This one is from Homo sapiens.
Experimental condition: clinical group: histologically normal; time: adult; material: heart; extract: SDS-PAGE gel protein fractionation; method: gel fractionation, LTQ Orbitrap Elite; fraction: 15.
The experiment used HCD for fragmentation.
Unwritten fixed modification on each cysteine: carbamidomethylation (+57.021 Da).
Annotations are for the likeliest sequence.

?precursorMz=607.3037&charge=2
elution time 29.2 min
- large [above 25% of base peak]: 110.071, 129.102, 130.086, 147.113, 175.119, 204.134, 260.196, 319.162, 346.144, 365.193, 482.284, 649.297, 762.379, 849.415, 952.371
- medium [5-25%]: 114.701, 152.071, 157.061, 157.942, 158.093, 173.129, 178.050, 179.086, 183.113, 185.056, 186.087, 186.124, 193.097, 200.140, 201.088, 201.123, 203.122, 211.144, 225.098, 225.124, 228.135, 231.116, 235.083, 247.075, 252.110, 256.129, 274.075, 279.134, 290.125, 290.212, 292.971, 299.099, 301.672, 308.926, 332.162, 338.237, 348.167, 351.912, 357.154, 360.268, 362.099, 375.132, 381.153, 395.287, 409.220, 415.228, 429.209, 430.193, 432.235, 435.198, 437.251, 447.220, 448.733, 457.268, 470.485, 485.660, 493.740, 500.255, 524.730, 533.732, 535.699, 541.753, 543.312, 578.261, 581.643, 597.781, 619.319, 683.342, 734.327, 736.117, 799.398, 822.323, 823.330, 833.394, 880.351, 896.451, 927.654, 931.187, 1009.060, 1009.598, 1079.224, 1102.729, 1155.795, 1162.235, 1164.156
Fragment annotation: {"110.071": "imm(H)", "129.102": "y1-H2O", "130.086": "y1-NH3", "147.113": "y1", "186.124": "y2-H2O", "200.140": "a2", "204.134": "y2", "228.135": "b2", "319.162": "y3", "348.167": "b3-NH3", "365.193": "b3", "375.132": "internal MQN[Deamidated]", "409.220": "internal HSIA", "429.209": "y4-H2O", "430.193": "y4-NH3", "435.198": "b4-NH3", "447.220": "y4", "493.740": "y9++", "541.753": "y10-H2O++", "578.261": "y5", "619.319": "b6-NH3", "649.297": "y6", "762.379": "y7", "849.415": "y8"}
Candidate: INHSIAMQN[Deamidated]GK (almost certain)
Mods: deamidation on N9
Chemical formula: C50H84N16O17S
Monoisotopic mass: 1212.5921 Da
Precursor error: +0.6 ppm
Share of listed intensity explained: 44%
Bond coverage: 9 of 10
From protein: Myozenin-2 (MYOZ2, Q9NPC6)
Protein positions: 81-91
Protein's organism: Homo sapiens
Precursor neutral mass: 1212.593 Da
Order not fixed by the main ion series: I1-N2